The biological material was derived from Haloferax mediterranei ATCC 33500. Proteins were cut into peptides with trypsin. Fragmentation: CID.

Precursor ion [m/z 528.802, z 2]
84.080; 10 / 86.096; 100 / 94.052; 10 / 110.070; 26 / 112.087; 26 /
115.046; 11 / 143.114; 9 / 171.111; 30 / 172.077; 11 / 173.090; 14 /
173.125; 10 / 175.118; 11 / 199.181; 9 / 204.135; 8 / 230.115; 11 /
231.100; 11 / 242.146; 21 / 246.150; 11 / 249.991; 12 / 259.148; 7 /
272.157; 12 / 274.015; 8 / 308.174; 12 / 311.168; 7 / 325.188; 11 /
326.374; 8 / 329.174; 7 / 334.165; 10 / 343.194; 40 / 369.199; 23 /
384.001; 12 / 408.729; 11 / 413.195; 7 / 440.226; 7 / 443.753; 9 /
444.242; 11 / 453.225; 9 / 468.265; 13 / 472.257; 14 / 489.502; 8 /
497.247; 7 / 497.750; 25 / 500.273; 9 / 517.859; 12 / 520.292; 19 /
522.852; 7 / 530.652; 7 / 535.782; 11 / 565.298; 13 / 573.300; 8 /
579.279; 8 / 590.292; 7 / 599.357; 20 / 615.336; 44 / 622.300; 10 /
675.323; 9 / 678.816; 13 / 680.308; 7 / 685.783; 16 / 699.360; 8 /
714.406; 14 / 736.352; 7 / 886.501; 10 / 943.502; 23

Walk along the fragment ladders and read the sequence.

From precursor m/z 528.802 and charge 2+, the neutral mass comes to 1055.589 Da.

Start at 19.018 (water plus a proton) and follow the y series from the C-terminus:
y1 175.118: +156.100 = R
y3 369.199: +194.081 = a gap that could be G + H
y4 468.265: +99.066 = V
y5 615.336: +147.071 = F
y6 714.406: +99.070 = V
y8 886.501: +172.095 = a gap that could be A + T
Gap between the last y ion and the whole peptide (MH+): 170.10 = a gap that could be A + V, or G + L/I

Start at 1.007 (a proton) and follow the b series from the N-terminus:
b2 171.111: +170.104 = a gap that could be A + V, or G + L/I
b3 242.146: +71.035 = A
b4 343.194: +101.048 = T

Partial sequence: [170.104]ATVFV[194.081]R.

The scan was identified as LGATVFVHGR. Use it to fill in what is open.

LG weighs 170.106, for the gap of 170.104.
HG weighs 194.080, for the gap of 194.081.
Calculated mass 1055.588 Da; observed 1055.589 Da.

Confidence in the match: high, 99%
Annotation: imm. L/I = 86.096; y5 = 615.336; b4 = 343.194; b2 = 171.111; imm. H = 110.070; imm. R-NH3 = 112.087; y9 = 943.502; y3 = 369.199; b3 = 242.146; precursor-NH3²⁺ = 520.292; y9²⁺ = 472.257; y6 = 714.406; int AT = 173.090; y4 = 468.265; y5²⁺ = 308.174; int ATV = 272.157; b4-H2O = 325.188; int GAT = 230.115; y1 = 175.118; y8 = 886.501; y8²⁺ = 443.753